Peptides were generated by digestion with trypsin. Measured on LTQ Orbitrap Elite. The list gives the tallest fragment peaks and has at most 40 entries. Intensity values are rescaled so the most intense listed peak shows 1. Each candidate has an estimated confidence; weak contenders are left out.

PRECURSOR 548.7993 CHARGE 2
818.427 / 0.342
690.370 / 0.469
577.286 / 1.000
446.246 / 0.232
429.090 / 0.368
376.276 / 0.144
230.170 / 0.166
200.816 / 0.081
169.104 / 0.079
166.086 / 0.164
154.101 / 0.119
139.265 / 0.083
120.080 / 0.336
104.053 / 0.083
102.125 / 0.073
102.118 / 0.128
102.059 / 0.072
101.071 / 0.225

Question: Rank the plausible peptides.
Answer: (tmt)-ESMIQLF 99%

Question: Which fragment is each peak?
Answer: 166.09 y1; 446.25 b2; 577.29 b3; 690.37 b4; 818.43 b5; 101.07 imm. Q; 104.05 imm. M; 120.08 imm. F; 230.17 whole tag